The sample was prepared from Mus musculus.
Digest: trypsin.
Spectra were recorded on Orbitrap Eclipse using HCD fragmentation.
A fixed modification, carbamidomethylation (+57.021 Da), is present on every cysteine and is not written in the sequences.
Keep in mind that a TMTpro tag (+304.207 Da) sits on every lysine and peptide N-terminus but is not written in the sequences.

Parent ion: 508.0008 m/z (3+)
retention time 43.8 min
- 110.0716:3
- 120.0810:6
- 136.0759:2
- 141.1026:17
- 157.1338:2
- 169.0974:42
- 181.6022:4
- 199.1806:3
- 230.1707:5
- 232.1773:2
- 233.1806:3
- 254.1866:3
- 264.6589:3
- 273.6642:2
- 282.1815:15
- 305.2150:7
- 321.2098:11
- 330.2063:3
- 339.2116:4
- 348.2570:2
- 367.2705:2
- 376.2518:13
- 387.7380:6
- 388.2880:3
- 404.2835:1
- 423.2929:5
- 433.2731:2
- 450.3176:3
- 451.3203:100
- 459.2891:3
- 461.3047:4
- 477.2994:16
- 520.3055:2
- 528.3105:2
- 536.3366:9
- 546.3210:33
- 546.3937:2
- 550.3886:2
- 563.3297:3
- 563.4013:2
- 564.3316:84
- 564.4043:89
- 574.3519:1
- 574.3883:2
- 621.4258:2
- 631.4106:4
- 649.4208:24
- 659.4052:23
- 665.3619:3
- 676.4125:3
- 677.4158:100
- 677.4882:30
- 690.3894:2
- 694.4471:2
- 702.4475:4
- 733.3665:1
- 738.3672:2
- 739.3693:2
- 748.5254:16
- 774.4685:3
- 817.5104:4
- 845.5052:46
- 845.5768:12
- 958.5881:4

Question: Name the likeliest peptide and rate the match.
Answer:
#1 ATSIPAILK (confidence 99%)

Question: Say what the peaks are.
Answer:
ion	m/z
int(PA-CO)	141.10
int(PA)	169.10
int(IPA)	282.18
whole tag	305.22
a1	348.26
b1	376.25
y5^2	423.29
y1	451.32
b2-H2O	459.29
b2	477.30
a3	536.34
b3-H2O	546.32
y2-H2O	546.39
b3	564.33
y2	564.40
a4	649.42
b4-H2O	659.41
b4	677.42
y3	677.49
y4	748.53
b5	774.47
a6	817.51
b6	845.51
y5	845.58
b7	958.59

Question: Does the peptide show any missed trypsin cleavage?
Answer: No.

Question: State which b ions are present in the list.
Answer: b1, b2, b3, b4, b5, b6 and b7.